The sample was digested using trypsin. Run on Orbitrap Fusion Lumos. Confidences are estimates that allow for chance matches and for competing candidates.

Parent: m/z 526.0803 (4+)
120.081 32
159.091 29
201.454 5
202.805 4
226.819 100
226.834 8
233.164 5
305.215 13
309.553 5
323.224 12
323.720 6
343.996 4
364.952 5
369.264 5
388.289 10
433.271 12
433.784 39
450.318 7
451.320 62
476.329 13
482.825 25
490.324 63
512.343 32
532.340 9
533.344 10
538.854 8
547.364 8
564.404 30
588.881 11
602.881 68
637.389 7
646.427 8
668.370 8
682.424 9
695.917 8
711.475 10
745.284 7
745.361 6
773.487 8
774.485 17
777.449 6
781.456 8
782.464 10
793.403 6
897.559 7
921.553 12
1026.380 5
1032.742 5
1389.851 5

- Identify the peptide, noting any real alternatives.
  (+304.21)-K(+304.21)EIPQWFIK(+304.21) (confident, 99%)

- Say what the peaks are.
  120.081 [immonium F]; 159.091 [immonium W]; 305.215 [cleaved tag]; 369.264 [b1^2]; 433.784 [b2^2]; 451.320 [y1]; 490.324 [b3^2]; 538.854 [b4^2]; 564.404 [y2]; 602.881 [b5^2]; 695.917 [b6^2]; 711.475 [y3]; 897.559 [y4]

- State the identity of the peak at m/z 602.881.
  The signal at m/z 602.881 corresponds to b5^2, namely the first 5 residues (KEIPQ), charge 2+.

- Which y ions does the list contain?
  y1, y2, y3 and y4.

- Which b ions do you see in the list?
  b1, b2, b3, b4, b5 and b6.

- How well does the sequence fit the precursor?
  The calculated m/z comes out at 526.0802, for an error of +0.2 ppm.